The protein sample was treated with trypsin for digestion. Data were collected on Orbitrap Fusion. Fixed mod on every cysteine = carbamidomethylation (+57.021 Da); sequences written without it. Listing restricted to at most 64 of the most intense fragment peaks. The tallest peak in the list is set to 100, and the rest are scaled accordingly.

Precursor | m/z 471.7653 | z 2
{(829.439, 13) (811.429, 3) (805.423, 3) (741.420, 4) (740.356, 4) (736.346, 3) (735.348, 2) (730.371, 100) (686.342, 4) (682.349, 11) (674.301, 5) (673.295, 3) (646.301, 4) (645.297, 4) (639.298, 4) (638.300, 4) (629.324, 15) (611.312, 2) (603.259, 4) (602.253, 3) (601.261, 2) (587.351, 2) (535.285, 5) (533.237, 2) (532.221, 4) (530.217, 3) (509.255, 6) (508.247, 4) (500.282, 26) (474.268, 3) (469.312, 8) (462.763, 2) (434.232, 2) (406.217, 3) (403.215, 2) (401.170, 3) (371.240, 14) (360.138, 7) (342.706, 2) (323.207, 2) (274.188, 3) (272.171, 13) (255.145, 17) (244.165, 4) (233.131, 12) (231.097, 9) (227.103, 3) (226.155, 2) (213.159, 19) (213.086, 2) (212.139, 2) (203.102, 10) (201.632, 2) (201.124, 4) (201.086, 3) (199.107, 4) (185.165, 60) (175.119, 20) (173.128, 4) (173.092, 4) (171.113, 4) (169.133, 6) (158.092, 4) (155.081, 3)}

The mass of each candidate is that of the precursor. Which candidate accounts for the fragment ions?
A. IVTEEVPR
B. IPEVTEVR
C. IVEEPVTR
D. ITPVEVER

Best fit: A
Matched ions (b and y): 8 for A, 3 for B, 4 for C and 2 for D.

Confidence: firm
Fragment annotation: 730.371: y6 | 185.165: a2 | 500.282: y4 | 175.119: y1 | 213.159: b2 | 255.145: y2-NH3 | 629.324: y5 | 371.240: y3 | 829.439: y7 | 272.171: y2 | 203.102: int. TE-CO | 231.097: int. TE | 360.138: int. TEE | 158.092: y1-NH3 | 201.124: int. VT | 173.128: int. VT-CO | 811.429: y7-H2O | 406.217: y7-H2O^2 | 213.086: int. TE-H2O | 611.312: y5-H2O | 462.763: precursor-H2O^2